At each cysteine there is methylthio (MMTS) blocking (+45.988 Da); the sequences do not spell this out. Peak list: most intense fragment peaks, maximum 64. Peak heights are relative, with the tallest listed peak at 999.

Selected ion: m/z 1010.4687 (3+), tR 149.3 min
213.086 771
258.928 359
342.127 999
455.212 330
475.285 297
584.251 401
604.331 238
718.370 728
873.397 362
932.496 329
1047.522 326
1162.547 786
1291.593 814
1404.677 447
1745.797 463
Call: SANEDGTFSVLYPDELEDDTLNETNLK
Reliability: 0.90
Modifications: none; Intensity explained: 95%; Bonds covered: 9 of 26; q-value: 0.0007; Protein match: Exosome complex component RRP43 (RRP43, P25359); Residues: 178-204
Fragment matches: 342.127 PDE internal, 1291.593 y11, 1162.547 y10, 213.086 PD internal, 718.370 y6, 1745.797 y15, 1404.677 y12, 584.251 PDELE internal, 873.397 y15²⁺, 455.212 PDEL internal, 932.496 y8, 1047.522 y9, 475.285 y4, 604.331 y5

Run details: The biological material was derived from Saccharomyces cerevisiae. The sample: material: whole cell lysate, affinity pulldown eluate; medium: YPD; time: mid-exponential phase. The protein sample was treated with trypsin for digestion. The experiment used Q Exactive as its mass spectrometer.